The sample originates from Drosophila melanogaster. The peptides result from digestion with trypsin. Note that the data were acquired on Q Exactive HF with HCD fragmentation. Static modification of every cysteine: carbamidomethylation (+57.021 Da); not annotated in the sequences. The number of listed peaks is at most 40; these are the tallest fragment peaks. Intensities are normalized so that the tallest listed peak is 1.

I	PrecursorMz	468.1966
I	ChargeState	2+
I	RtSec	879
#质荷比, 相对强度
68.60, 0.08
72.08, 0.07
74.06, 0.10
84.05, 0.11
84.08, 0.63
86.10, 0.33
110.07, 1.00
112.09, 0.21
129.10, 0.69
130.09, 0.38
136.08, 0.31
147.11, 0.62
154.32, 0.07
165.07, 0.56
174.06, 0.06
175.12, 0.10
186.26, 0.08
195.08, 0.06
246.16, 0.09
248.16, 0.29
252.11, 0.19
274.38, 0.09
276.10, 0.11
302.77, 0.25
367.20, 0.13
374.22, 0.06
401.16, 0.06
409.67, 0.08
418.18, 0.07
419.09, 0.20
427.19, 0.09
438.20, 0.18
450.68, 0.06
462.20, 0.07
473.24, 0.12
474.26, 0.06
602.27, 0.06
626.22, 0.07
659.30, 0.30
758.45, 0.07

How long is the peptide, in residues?
8 residues long.

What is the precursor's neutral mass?
The value is 934.379 Da, the product of (m/z − 1.00728) and 2.

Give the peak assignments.
immonium H 110.07
y1-H2O 129.10
immonium K-NH3 84.08
y1 147.11
y1-NH3 130.09
immonium Y 136.08
b2 252.11
y3 367.20
b5-H2O++ 276.10
b6 626.22

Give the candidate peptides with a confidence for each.
HNSDDGYK - probable